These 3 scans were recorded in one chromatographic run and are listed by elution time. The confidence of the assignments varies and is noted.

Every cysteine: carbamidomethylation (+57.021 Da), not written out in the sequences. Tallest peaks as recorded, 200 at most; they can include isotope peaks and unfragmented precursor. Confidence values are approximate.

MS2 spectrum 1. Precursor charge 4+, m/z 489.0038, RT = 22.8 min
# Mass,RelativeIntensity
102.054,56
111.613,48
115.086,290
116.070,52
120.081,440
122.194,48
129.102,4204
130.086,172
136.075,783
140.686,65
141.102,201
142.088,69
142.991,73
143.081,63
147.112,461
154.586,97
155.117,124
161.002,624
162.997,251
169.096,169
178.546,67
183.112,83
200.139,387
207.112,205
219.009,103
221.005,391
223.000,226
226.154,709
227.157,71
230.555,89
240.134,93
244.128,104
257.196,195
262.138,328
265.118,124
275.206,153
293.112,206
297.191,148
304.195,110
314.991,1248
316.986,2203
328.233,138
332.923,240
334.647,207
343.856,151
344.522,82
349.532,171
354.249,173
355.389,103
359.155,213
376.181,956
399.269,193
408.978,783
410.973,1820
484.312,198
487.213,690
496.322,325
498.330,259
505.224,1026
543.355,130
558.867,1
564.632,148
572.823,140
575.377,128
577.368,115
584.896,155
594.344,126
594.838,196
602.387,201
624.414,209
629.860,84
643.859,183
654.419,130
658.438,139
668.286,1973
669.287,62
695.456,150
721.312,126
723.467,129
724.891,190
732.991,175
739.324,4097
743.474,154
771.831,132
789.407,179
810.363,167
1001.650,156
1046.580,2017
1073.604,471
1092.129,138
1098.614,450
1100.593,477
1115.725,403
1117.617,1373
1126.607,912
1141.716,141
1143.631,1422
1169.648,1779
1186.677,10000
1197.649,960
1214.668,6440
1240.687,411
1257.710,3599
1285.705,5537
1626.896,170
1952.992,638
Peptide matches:
  FERSKRKNPAAYENDK | secure
Mods: none | Matched intensity: 70%
Peak annotations: 102.054 [imm E], 115.086 [internal-AA-CO], 120.081 [imm F], 129.102 [y1-H2O], 130.086 [y1-NH3], 136.075 [imm Y], 141.102 [internal-PA-CO], 143.081 [internal-AA], 147.112 [y1], 169.096 [internal-PA], 240.134 [internal-PAA], 244.128 [y2-H2O], 262.138 [y2], 265.118 [internal-YE-CO], 293.112 [internal-YE], 334.647 [y5²⁺], 349.532 [b8³⁺], 359.155 [y3-NH3], 376.181 [y3], 487.213 [y4-H2O], 505.224 [y4], 668.286 [y5], 669.287 [y5 iso1], 721.312 [y6-H2O], 724.891 [b12²⁺], 739.324 [y6], 789.407 [b13²⁺], 810.363 [y7], 1046.580 [b8], 1126.607 [b9-NH3], 1143.631 [b9], 1186.677 [a10], 1197.649 [b10-NH3], 1214.668 [b10], 1257.710 [a11], 1285.705 [b11], 1952.992 [precursor]

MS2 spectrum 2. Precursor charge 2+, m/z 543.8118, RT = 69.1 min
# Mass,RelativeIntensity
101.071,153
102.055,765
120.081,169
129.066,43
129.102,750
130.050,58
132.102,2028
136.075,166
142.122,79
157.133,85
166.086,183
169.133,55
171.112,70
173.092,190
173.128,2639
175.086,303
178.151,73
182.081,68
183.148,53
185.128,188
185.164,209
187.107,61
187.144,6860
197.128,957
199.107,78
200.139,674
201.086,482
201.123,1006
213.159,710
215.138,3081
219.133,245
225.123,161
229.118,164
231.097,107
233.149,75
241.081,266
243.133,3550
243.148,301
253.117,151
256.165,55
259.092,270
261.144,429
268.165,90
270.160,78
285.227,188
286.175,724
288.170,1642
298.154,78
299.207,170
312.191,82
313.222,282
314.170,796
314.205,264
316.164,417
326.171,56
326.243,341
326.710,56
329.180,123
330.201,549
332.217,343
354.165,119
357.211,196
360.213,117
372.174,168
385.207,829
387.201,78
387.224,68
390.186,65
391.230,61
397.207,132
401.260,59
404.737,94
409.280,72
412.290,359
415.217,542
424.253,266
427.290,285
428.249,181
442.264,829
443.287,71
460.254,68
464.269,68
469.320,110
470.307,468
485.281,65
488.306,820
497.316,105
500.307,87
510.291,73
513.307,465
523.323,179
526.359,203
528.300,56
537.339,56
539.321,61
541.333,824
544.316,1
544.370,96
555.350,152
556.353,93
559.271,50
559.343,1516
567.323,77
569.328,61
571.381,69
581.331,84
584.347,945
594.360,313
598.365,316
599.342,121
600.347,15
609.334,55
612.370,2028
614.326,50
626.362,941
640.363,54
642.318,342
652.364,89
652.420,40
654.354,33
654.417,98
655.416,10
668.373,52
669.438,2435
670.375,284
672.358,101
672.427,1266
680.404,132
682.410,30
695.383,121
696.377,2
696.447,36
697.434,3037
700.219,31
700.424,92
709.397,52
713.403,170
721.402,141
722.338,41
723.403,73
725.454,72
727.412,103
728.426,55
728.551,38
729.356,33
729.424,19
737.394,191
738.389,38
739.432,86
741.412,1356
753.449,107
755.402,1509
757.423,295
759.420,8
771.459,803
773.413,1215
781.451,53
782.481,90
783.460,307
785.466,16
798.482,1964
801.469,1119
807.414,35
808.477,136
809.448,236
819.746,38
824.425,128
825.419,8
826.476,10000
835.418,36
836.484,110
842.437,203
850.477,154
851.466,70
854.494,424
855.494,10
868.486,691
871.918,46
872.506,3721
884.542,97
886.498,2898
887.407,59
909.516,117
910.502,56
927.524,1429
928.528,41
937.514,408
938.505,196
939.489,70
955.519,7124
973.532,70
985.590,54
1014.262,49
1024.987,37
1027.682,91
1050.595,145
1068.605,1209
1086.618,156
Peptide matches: unassigned
Part of the spectrum fits: TLAEIAKVEL, 2+, precursor 543.82. Ions: 132.102 [y1], 215.138 [b2], 261.144 [y2], 286.175 [b3], 360.213 [y3], 415.217 [b4], 488.306 [y4], 528.300 [b5], 559.343 [y5], 599.342 [b6], 672.427 [y6], 801.469 [y7], 872.506 [y8], 985.590 [y9]

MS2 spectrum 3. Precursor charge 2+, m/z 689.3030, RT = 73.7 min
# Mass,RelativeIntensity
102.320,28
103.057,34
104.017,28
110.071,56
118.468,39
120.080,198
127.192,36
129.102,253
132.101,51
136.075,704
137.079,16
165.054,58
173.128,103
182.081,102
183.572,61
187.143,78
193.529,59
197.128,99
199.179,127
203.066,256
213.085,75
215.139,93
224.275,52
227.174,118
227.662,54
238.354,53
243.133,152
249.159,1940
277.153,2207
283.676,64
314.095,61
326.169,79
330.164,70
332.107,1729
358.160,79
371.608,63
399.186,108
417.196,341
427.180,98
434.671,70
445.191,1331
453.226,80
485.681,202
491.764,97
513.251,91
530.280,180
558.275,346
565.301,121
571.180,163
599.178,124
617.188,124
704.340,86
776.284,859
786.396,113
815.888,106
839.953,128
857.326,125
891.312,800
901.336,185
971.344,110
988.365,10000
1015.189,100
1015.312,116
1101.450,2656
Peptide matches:
  YLISCVWNCY | favoured
Peak annotations: 136.075 [imm Y], 137.079 [imm Y iso1], 182.081 [y1], 199.179 [internal-LI-CO], 227.174 [internal-LI], 249.159 [a2], 277.153 [b2], 901.336 [y6], 971.344 [y7-NH3], 988.365 [y7], 1101.450 [y8]

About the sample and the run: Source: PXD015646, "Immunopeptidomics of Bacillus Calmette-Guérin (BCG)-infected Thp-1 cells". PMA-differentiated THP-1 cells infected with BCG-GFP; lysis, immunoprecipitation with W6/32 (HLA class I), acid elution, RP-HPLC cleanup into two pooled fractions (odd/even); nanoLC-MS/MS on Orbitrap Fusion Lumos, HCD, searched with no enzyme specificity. Conditions of this sample: organism: Homo sapiens infected with Mycobacterium bovis BCG; strain: THP-1; material: macrophage-like cells (PMA-differentiated); treatment: infection with BCG-GFP; extract: HLA class I-bound peptides (W6/32 immunoprecipitation); fraction: pooled odd HPLC fractions. No protease was added before measurement. Which instrument? Orbitrap Fusion Lumos.